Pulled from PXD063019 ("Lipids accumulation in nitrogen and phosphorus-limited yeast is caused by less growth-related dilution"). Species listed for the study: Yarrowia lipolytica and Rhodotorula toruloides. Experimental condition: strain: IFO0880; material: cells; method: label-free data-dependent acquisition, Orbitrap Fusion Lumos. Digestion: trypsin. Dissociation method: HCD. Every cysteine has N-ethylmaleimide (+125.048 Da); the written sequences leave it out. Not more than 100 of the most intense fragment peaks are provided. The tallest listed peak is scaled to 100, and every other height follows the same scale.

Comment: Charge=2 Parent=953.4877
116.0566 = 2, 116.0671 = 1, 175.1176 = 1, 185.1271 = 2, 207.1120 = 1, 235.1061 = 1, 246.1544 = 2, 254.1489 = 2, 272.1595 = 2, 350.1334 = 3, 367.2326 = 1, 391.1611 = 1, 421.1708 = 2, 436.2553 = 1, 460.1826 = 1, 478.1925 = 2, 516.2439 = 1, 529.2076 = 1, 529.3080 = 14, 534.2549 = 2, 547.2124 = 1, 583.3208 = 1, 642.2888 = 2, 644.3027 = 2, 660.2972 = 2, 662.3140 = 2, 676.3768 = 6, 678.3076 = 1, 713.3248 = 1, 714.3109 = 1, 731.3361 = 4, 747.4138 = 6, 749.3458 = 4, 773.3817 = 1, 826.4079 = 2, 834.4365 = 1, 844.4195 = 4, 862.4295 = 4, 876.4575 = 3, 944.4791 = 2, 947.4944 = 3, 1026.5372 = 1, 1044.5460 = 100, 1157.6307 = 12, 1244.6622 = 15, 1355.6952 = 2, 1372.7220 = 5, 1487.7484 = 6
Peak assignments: 175.1176 is y1, 246.1544 is y2, 529.3080 is y5, 676.3768 is y6, 747.4138 is y7, 876.4575 is y8, 947.4944 is y9, 1044.5460 is y10, 1157.6307 is y11, 1244.6622 is y12, 1372.7220 is y13, 1487.7484 is y14, 185.1271 is b2, 272.1595 is b3, 534.2549 is b5, 662.3140 is b6, 749.3458 is b7, 862.4295 is b8, 1026.5372 is y10-H2O, 1355.6952 is y13-NH3, 254.1489 is b3-H2O, 516.2439 is b5-H2O, 644.3027 is b6-H2O, 731.3361 is b7-H2O, 844.4195 is b8-H2O, 834.4365 is a8, 944.4791 is precursor-H2O^2, 207.1120 is int. SF-CO, 235.1061 is int. SF, 350.1334 is int. SFD, 391.1611 is int. FDQ, 421.1708 is int. ASFD, 478.1925 is int. SFDQ
Candidates:
1. LASFDQSLPAEAFPSVAR, probability 0.99
Precursor mass error: -1.2 ppm; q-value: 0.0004; Observed mass: 1904.961 Da; Order not fixed by the main ion series: L1-A2, P14-V16